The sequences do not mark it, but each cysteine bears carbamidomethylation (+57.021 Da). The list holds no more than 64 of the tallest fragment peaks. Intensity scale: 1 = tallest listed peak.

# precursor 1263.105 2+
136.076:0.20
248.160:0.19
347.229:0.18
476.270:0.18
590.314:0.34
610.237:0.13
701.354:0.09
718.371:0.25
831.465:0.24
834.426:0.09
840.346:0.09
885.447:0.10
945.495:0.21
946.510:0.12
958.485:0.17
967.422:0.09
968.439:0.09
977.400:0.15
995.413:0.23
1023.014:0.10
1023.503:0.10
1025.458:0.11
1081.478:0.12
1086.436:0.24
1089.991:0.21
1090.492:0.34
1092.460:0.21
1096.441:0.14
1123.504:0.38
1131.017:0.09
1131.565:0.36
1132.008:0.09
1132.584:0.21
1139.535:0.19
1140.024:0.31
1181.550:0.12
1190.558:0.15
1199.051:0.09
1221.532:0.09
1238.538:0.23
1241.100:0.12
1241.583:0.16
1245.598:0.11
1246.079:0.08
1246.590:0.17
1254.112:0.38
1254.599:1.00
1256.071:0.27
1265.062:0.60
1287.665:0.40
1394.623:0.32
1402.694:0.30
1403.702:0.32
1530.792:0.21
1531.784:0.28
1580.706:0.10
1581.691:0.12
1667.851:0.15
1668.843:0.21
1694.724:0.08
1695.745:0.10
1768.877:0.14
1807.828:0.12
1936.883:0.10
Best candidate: TSYEEFTHKDGVWNLQNEVTK, probability 0.99
Modifications: none | Chemical formula: C112H165N29O38 | Bonds covered: 15 of 20 | From protein: Pre-mRNA-processing-splicing factor 8 (PRPF8, Q6P2Q9) | Protein positions: 1202-1222 | Species: Homo sapiens | Order taken from the database: T1-E4, G11-V12, T20-K21
Fragment assignments: 136.076 is imm. Y; 248.160 is y2; 347.229 is y3; 476.270 is y4; 590.314 is y5; 610.237 is b5; 701.354 is y6-NH3; 718.371 is y6; 831.465 is y7; 834.426 is y14^2; 840.346 is b7-H2O; 945.495 is y8; 958.485 is y16^2; 968.439 is b16^2; 977.400 is b8-H2O; 995.413 is b8; 1023.014 is y17^2; 1025.458 is b17^2; 1081.478 is b18-NH3^2; 1089.991 is b18^2; 1090.492 is b18^2 iso1; 1123.504 is b9; 1131.017 is b19-NH3^2; 1131.565 is y9; 1139.535 is b19^2; 1181.550 is b20-NH3^2; 1238.538 is b10; 1254.112 is precursor-H2O^2; 1254.599 is precursor-NH3^2; 1287.665 is y11; 1394.623 is b12; 1402.694 is y12; 1403.702 is y12 iso1; 1530.792 is y13; 1531.784 is y13 iso1; 1580.706 is b13; 1667.851 is y14; 1668.843 is y14 iso1; 1694.724 is b14; 1768.877 is y15; 1807.828 is b15

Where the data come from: The analysed material came from Homo sapiens. Conditions of this sample: extract: whole proteome; method: triplex SILAC (light/medium/heavy), basic reversed-phase fractionation, Q Exactive; silac mix: light DMSO, medium lenalidomide 1 uM, heavy lenalidomide 10 uM; fraction: 05. The peptides come from proteins digested with trypsin. Fragmentation = HCD.